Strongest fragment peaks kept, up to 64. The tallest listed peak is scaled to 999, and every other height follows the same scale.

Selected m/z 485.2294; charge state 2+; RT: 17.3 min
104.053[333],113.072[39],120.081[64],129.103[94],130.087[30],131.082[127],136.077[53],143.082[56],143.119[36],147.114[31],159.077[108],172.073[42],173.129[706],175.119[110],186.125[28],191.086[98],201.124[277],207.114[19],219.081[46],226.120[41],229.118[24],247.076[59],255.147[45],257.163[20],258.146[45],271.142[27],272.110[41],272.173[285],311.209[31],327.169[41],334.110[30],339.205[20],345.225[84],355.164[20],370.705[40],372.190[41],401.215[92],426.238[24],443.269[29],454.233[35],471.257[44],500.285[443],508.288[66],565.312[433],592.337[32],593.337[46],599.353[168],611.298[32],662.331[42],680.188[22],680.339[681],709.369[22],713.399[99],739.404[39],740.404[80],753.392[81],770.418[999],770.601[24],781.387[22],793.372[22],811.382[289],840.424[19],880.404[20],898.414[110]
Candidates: {"ASMDGYAVR": 0.99}
Mods: none
Theoretical neutral mass: 968.4386 Da
Matched intensity: 36%
Cleavages seen: 7 of 8
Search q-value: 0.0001
Protein: Molybdopterin molybdenumtransferase (C3Y92_15510, A0A4P6HT03)
What each peak is:
* 680.339 = y6
* 565.312 = y5
* 104.053 = immonium M
* 811.382 = y7
* 131.082 = a2
* 898.414 = y8
* 175.119 = y1
* 159.077 = b2
* 345.225 = y3
* 508.288 = y4
* 136.077 = immonium Y
* 662.331 = y6-H2O
* 272.110 = b3-H2O
* 334.110 = int(SMD)
* 793.372 = y7-H2O
* 880.404 = y8-H2O
* 257.163 = y2-NH3
Apparently also in the isolation window: SLGNVVEPR (2+, m/z 485.77): b2 201.124, b3 258.146, y2 272.173, b4 372.190, y3 401.215, b5 471.257, y4 500.285, y5 599.353, y6 713.399, y7 770.418

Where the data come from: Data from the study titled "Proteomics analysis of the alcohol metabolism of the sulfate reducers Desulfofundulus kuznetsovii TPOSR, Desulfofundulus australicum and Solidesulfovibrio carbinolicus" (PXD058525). Label-free proteomics of sulfate-reducing bacteria grown on different alcohols as electron donors, with lactate as a non-alcohol control, to identify the alcohol dehydrogenases and aldehyde oxidoreductases used. Desulfofundulus kuznetsovii TPOSR was grown on methanol, ethanol, propanediols, butanol, pentanol and heptanol, with and without cobalt and vitamin B12. Desulfofundulus australicum and Solidesulfovibrio carbinolicus were grown on methanol, ethanol and lactate, in biological triplicates. Conditions of this sample: material: cells; genotype: wild type; treatment: electron donor: methanol; dose: 20 mM; medium: sulfate basal medium with cobalt and vitamin B12; time: mid-exponential phase. For digestion, trypsin was used. Recorded with HCD fragmentation (instrument: Orbitrap Exploris 480).